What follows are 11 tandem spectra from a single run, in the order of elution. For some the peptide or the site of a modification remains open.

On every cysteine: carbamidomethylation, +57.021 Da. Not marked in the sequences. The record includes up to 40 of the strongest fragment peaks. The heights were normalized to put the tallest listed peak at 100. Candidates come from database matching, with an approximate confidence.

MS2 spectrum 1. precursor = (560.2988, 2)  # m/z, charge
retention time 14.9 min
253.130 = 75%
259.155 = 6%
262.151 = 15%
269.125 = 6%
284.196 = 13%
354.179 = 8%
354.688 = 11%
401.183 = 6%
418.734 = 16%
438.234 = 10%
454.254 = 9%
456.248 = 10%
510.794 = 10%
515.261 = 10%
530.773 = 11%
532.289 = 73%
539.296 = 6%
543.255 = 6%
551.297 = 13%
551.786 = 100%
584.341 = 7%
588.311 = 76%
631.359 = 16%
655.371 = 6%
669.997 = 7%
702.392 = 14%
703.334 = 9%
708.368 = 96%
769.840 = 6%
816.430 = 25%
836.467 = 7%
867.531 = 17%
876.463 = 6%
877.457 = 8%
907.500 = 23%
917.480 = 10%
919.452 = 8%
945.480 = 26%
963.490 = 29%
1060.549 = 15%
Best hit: RFIDVANER
Match probability: 99%
Molecular formula: C48H78N16O15
Precursor error: -0.2 ppm
Ions assigned: {"588.311": "y5", "703.334": "y6", "963.490": "y8", "532.289": "b4", "631.359": "b5", "702.392": "b6", "816.430": "b7", "945.480": "b8", "401.183": "y3-NH3", "515.261": "b4-NH3", "917.480": "a8", "551.297": "prec-H2O 2+", "551.786": "prec-NH3 2+"}

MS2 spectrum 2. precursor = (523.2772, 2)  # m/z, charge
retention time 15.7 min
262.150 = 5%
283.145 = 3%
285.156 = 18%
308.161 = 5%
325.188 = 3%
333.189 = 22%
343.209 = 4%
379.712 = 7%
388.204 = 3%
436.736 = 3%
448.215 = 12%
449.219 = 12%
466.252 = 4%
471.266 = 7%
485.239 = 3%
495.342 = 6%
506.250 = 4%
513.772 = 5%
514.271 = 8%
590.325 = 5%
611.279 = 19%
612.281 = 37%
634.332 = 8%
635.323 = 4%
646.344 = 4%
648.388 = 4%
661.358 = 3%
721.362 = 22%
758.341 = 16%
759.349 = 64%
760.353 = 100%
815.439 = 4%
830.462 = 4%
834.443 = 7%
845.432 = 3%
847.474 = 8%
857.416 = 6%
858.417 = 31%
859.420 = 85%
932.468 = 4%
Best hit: NPLSYQAPR
Match probability: 90%
Molecular formula: C46H72N14O14
Precursor error: +4.4 ppm
Ions assigned: {"343.209": "y3", "471.266": "y4", "634.332": "y5", "721.362": "y6", "834.443": "y7", "466.252": "y8 2+", "325.188": "b3", "308.161": "b3-NH3", "514.271": "prec-H2O 2+"}

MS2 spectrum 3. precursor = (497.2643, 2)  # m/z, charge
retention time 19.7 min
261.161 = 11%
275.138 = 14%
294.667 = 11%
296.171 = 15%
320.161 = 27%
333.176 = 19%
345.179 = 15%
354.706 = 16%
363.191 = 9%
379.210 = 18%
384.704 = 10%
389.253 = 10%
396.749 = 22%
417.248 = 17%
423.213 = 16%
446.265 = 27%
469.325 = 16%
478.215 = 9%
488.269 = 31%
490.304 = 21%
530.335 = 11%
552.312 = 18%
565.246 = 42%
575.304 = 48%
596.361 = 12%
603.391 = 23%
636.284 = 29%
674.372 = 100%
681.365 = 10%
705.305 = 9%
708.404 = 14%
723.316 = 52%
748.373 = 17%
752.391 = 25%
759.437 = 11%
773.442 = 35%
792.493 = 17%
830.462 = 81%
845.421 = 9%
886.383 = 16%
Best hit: YGVVELDAK
Match probability: 99%
Molecular formula: C45H72N10O15
Precursor error: -3.8 ppm
Ions assigned: {"333.176": "y3", "446.265": "y4", "575.304": "y5", "674.372": "y6", "773.442": "y7", "830.462": "y8", "320.161": "b3"}
Another precursor seems to contribute: TKFILYSASDESK/3 at m/z 496.92, with y4 478.215, b4 490.304, y5 565.246, b5 603.391, y6 636.284, y7 723.316, y8 886.383

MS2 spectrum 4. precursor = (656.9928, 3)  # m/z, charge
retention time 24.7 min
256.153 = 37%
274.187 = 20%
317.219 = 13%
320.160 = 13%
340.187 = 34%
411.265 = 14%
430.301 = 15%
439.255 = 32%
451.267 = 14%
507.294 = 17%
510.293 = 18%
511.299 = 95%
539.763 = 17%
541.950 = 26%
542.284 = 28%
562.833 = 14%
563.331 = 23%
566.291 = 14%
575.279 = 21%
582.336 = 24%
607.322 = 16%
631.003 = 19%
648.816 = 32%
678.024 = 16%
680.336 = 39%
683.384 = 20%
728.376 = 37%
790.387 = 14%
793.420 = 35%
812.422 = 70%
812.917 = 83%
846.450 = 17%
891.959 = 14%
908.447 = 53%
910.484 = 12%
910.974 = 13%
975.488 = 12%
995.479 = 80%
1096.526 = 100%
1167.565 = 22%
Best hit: SEKPDVLCHLAAQMDVR
Match probability: 60%
Ions assigned: {"274.187": "y2", "790.387": "y7", "812.917": "y14 2+", "648.816": "y11-NH3 2+"}
Another precursor seems to contribute: FATSDLNDLYR/2 at m/z 657.82, with b3 320.160, y3 451.267, y4 566.291, y5 680.336, y6 793.420, y7 908.447, y8 995.479, y9 1096.526, y10 1167.565

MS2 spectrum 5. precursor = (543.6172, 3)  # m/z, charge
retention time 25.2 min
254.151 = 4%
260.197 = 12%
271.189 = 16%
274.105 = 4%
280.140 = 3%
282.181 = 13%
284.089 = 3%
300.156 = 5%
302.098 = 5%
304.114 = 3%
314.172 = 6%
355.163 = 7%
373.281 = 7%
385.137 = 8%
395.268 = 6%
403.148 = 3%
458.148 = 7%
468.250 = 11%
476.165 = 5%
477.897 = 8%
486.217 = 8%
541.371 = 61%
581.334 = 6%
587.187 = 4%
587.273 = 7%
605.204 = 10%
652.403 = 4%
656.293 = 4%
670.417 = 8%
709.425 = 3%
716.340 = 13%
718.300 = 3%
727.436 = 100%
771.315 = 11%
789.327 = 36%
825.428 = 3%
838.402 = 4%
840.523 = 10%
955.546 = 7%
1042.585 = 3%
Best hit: ALEGDTSDIGEPAILK
Match probability: 99%
Molecular formula: C70H117N17O27
Precursor error: -0.4 ppm
Ions assigned: {"260.197": "y2", "373.281": "y3", "541.371": "y5", "271.189": "y5 2+", "670.417": "y6", "727.436": "y7", "840.523": "y8", "955.546": "y9", "1042.585": "y10", "314.172": "b3", "486.217": "b5", "587.273": "b6", "789.327": "b8", "652.403": "y6-H2O", "709.425": "y7-H2O", "656.293": "b7-H2O", "771.315": "b8-H2O", "274.105": "int. GDT", "282.181": "int. PAI", "284.089": "int. EGD-H2O", "300.156": "int. LEG", "302.098": "int. EGD", "304.114": "int. DTS", "355.163": "int. GEPA", "395.268": "int. PAIL", "403.148": "int. EGDT"}

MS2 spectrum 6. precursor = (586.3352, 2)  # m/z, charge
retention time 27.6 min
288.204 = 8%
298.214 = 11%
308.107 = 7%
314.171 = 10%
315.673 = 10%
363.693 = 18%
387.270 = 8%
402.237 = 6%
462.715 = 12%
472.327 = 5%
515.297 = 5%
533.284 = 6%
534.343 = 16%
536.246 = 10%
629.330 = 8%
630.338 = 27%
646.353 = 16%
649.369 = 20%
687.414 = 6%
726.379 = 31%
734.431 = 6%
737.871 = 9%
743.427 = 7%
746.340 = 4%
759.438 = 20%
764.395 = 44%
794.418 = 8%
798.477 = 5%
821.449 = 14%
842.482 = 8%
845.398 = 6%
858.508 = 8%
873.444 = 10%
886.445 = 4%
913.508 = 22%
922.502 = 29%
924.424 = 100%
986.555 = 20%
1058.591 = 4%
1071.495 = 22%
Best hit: LAEVLTEALGR
Match probability: 90%
Molecular formula: C51H90N14O17
Precursor error: -4.3 ppm
Ions assigned: {"646.353": "y6", "759.438": "y7", "858.508": "y8", "1058.591": "y10", "314.171": "b3", "629.330": "y6-NH3"}
Another precursor seems to contribute: VFCDDFVLR/2 at m/z 585.79, with y2 288.204, y3 387.270, y4 534.343, y5 649.369, y6 764.395, y7 924.424, y8 1071.495

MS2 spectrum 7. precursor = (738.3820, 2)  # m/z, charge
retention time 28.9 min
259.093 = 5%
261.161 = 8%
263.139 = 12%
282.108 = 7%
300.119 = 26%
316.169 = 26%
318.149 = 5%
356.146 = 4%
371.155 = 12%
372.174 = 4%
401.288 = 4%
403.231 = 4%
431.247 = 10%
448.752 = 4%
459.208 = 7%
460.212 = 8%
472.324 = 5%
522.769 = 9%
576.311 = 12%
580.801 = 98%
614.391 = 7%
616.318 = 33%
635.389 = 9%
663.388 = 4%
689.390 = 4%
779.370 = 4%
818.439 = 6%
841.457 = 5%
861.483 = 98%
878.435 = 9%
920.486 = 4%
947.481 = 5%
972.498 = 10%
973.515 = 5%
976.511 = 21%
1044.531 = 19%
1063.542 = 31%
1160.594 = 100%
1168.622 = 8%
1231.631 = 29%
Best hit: MLAPSDPEYALLR
Match probability: 99%
Molecular formula: C66H106N16O20S
Precursor error: +0.3 ppm
Ions assigned: {"401.288": "y3", "472.324": "y4", "635.389": "y5", "861.483": "y7", "431.247": "y7 2+", "976.511": "y8", "1063.542": "y9", "1160.594": "y10", "580.801": "y10 2+", "1231.631": "y11", "616.318": "y11 2+", "316.169": "b3", "282.108": "int. PSD-H2O", "300.119": "int. PSD", "371.155": "int. APSD"}
Another precursor seems to contribute: TFLITHQMPVPEELGSGTVR/3 at m/z 738.05, with y6 576.311, y7 689.390, y8 818.439, b7 841.457, y9 947.481, b8 972.498, y10 1044.531, b10 1168.622

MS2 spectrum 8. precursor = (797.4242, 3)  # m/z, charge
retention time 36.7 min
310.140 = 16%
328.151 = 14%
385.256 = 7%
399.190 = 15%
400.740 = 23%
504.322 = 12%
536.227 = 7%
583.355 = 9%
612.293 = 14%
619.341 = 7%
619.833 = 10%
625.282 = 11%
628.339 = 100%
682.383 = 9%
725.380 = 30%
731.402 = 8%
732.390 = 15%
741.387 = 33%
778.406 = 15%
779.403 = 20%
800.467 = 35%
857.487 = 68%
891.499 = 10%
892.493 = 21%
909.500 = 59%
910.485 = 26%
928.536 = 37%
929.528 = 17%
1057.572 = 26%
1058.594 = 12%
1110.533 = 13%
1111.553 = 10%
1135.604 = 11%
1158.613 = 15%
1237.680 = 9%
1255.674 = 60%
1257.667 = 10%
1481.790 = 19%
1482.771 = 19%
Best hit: NPETGLLALPEPTEAGPAQMLIK
Match probability: 90%
Molecular formula: C106H176N26O34S
Precursor error: -2.3 ppm
Ions assigned: {"504.322": "y4", "800.467": "y7", "400.740": "y7 2+", "857.487": "y8", "928.536": "y9", "1057.572": "y10", "1158.613": "y11", "1255.674": "y12", "628.339": "y12 2+", "1481.790": "y14", "741.387": "y14 2+", "612.293": "b6", "725.380": "b7", "909.500": "b9", "1135.604": "b11", "1237.680": "y12-H2O", "619.341": "y12-H2O 2+", "619.833": "y12-NH3 2+", "732.390": "y14-H2O 2+", "778.406": "b8-H2O", "779.403": "b8-NH3", "891.499": "b9-H2O", "892.493": "b9-NH3", "310.140": "int. PET-H2O", "328.151": "int. PET", "399.190": "int. PTEA", "625.282": "int. PEPTEA"}

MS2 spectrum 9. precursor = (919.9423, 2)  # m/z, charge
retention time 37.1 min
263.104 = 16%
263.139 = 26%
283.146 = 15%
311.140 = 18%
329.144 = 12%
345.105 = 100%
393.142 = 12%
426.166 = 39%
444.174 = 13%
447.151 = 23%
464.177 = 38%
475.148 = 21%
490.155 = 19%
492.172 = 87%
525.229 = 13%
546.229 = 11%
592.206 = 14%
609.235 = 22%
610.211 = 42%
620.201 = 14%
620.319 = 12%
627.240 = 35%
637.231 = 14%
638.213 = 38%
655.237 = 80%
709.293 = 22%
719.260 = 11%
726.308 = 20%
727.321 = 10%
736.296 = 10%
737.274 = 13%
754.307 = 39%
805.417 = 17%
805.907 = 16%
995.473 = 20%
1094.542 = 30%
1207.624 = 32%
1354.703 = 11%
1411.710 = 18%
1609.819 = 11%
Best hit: DNPTGFIVEELAFDGSK
Match probability: 90%
Molecular formula: C82H123N19O29
Precursor error: -1.8 ppm
Ions assigned: {"995.473": "y9", "1094.542": "y10", "1207.624": "y11", "1354.703": "y12", "1411.710": "y13", "1609.819": "y15", "805.417": "y15 2+"}

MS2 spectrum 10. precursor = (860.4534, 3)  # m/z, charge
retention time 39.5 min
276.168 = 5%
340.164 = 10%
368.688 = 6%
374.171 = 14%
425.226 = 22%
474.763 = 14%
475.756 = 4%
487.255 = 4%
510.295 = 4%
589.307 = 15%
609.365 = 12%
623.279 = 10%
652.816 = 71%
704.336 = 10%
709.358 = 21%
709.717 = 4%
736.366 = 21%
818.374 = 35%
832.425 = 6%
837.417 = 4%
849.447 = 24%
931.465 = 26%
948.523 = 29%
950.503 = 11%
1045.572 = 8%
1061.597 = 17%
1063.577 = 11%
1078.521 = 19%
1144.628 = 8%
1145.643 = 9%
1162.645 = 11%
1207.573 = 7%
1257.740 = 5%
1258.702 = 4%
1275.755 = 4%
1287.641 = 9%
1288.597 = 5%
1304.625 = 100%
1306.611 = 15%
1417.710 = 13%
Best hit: TIPQNPGELLVLPEFINDNAQTR
Match probability: 99%
Molecular formula: C114H183N31O37
Precursor error: -0.3 ppm
Ions assigned: {"276.168": "y2", "589.307": "y5", "704.336": "y6", "818.374": "y7", "931.465": "y8", "1078.521": "y9", "1207.573": "y10", "1304.625": "y11", "652.816": "y11 2+", "1417.710": "y12", "709.358": "y12 2+", "837.417": "b8", "950.503": "b9", "1063.577": "b10", "1162.645": "b11", "1275.755": "b12", "1045.572": "b10-H2O", "1144.628": "b11-H2O", "1145.643": "b11-NH3", "1257.740": "b12-H2O", "1258.702": "b12-NH3", "340.164": "int. PQN", "374.171": "int. PEF", "487.255": "int. LPEF", "510.295": "int. PGELL", "609.365": "int. PGELLV", "623.279": "int. PQNPGE"}

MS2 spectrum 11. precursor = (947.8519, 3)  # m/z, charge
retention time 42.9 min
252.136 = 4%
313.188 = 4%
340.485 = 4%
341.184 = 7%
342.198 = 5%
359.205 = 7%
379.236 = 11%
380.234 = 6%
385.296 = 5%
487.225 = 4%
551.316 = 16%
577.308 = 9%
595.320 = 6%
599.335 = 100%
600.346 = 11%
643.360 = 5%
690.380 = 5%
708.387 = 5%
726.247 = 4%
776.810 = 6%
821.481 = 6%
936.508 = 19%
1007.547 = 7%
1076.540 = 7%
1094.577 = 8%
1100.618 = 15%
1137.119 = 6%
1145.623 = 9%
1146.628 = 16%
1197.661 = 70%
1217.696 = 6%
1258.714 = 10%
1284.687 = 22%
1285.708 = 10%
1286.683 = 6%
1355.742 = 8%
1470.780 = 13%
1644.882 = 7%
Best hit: ATPAPLPPESLALLDASPPDVVLFASPR
Match probability: 90%
Molecular formula: C131H209N31O39
Precursor error: +0.5 ppm
Ions assigned: {"359.205": "y3", "577.308": "y5", "690.380": "y6", "1100.618": "y10", "1197.661": "y11", "599.335": "y11 2+", "1284.687": "y12", "1355.742": "y13", "1470.780": "y14", "1286.683": "y25 2+", "341.184": "b4", "551.316": "b6", "1145.623": "b12", "1258.714": "b13", "1644.882": "b17", "1137.119": "y22-H2O 2+", "252.136": "b3-H2O", "313.188": "a4", "379.236": "int. PAPL"}

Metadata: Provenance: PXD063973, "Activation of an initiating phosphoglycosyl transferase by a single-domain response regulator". The material is from Myxococcus xanthus DK 1622. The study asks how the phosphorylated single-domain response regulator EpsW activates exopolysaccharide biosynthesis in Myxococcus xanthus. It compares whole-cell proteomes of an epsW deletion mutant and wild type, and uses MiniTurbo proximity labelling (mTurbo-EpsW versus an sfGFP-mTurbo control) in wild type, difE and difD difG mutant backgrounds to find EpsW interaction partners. Conditions of this sample: strain: DK1622 background; material: cells. The protein sample was treated with trypsin for digestion. The spectra come from Orbitrap Exploris 480, and fragmentation was by HCD.